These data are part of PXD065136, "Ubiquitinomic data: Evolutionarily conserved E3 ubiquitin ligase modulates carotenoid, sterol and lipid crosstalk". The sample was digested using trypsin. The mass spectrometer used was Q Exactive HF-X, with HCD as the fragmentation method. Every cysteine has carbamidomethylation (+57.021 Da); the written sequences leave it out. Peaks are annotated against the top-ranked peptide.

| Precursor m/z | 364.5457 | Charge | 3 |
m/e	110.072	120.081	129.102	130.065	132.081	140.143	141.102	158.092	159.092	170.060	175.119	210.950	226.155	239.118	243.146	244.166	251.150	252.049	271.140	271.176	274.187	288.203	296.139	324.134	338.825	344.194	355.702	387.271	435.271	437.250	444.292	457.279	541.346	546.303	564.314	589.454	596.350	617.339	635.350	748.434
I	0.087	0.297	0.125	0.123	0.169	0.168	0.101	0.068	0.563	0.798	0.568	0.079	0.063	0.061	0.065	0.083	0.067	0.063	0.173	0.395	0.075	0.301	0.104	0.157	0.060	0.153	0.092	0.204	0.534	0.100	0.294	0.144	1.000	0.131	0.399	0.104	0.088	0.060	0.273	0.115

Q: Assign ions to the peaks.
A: 175.119 (y1), 435.271 (y3), 564.314 (y4), 271.176 (y2-17), 288.203 (y2), 120.081 (Imm-F), 635.350 (y5), 344.194 (b2), 457.279 (b3), 546.303 (y4-18), 748.434 (y6), 158.092 (y1-17), 617.339 (y5-18)

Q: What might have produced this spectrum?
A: TK[GG]LAEFLR (confident, 99%)

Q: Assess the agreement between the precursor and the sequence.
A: Against the calculated m/z of 364.5451, the error is +1.6 ppm.

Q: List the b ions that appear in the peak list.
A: b2 and b3.

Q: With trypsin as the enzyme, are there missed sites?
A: None were missed.